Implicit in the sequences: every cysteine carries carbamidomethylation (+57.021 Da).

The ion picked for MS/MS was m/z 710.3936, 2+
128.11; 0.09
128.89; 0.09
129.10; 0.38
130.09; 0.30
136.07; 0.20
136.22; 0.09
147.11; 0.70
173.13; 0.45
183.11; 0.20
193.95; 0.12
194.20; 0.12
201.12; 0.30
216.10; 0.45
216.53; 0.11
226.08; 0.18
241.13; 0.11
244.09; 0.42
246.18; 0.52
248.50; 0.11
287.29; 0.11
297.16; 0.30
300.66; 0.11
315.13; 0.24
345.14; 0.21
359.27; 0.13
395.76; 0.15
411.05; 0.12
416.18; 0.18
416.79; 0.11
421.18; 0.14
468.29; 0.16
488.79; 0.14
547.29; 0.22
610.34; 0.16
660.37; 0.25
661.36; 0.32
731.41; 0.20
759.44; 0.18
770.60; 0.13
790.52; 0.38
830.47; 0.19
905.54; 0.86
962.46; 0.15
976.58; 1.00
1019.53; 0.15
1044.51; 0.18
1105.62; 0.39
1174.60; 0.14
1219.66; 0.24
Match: VTNEAN(+0.98)GKFVIVK (99%)
Modifications: deamidation on N6; Calculated monoisotopic mass: 1418.7769 Da; Explained intensity: 72%; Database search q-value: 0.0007; Source protein: Probable endolytic peptidoglycan transglycosylase RlpA (rlpA, A5FM00); Location: 110-122; Species: Flavobacterium johnsoniae; Neutral mass: 1418.773 Da; Stretches of unproven order: V1-T2, G7-F9
Fragment ions:
128.11; 0.09 <?>
128.89; 0.09 <?>
129.10; 0.38 <y(1)-H2O>
130.09; 0.30 <y(1)-NH3>
136.07; 0.20 <?>
136.22; 0.09 <?>
147.11; 0.70 <y(1)>
173.13; 0.45 <a(2)>
183.11; 0.20 <b(2)-H2O>
193.95; 0.12 <?>
194.20; 0.12 <?>
201.12; 0.30 <b(2)>
216.10; 0.45 <int(TN)>
216.53; 0.11 <?>
226.08; 0.18 <int(NE-H2O)>
241.13; 0.11 <?>
244.09; 0.42 <int(NE)>
246.18; 0.52 <y(2)>
248.50; 0.11 <?>
287.29; 0.11 <?>
297.16; 0.30 <b(3)-H2O>
300.66; 0.11 <?>
315.13; 0.24 <int(NEA)>
345.14; 0.21 <int(TNE)>
359.27; 0.13 <y(3)>
395.76; 0.15 <y(7)++>
411.05; 0.12 <?>
416.18; 0.18 <int(TNEA)>
416.79; 0.11 <?>
421.18; 0.14 <?>
468.29; 0.16 <?>
488.79; 0.14 <y(9)++>
547.29; 0.22 <?>
610.34; 0.16 <y(11)++>
660.37; 0.25 <?>
661.36; 0.32 <?>
731.41; 0.20 <?>
759.44; 0.18 <?>
770.60; 0.13 <?>
790.52; 0.38 <y(7)>
830.47; 0.19 <?>
905.54; 0.86 <y(8)>
962.46; 0.15 <b(9)>
976.58; 1.00 <y(9)>
1019.53; 0.15 <?>
1044.51; 0.18 <b(10)-NH3>
1105.62; 0.39 <y(10)>
1174.60; 0.14 <b(11)>
1219.66; 0.24 <y(11)>

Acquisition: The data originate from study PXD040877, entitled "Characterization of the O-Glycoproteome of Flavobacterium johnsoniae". The sample material stems from Flavobacterium johnsoniae UW101. Digestion was done with trypsin. The measurements were made on Orbitrap Fusion Lumos.